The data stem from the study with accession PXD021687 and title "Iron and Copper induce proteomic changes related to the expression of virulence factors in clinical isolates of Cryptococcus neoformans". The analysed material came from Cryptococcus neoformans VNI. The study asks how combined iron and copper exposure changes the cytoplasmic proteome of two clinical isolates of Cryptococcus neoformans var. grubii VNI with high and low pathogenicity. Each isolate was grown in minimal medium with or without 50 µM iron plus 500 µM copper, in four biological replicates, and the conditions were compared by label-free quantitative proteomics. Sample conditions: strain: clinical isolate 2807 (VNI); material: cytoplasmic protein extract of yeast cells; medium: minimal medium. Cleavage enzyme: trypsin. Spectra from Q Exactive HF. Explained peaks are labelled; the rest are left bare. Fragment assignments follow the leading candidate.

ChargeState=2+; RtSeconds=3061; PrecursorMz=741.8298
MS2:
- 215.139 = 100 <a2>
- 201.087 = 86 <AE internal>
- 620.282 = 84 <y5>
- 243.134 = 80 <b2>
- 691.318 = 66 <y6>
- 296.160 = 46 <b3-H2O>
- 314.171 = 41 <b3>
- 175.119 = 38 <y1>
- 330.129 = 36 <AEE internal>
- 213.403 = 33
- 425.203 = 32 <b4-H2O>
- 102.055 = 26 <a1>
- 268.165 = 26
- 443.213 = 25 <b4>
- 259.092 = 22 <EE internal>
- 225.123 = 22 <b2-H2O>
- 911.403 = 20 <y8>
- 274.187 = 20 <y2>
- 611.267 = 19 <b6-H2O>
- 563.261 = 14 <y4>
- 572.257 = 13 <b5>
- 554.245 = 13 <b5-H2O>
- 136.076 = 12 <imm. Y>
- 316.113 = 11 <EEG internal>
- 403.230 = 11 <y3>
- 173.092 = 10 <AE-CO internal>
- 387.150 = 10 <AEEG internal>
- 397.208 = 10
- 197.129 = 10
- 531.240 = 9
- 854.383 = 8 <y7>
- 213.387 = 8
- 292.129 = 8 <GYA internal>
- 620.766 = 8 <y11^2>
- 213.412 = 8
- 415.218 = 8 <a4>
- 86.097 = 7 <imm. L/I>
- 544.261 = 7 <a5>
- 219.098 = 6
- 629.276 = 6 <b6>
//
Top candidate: ELAEEGYAGC(+57.02)EVR - 99%
Chemical formula: C61H95N17O24S | Precursor error: -0.4 ppm | Intensity explained: 89% | Bonds covered: 11 of 12 | Protein match: 40S ribosomal protein S3 (CNAG_00116, J9VD88) | Measured neutral mass: 1481.645 Da | Residues the ladder does not order: E1-L2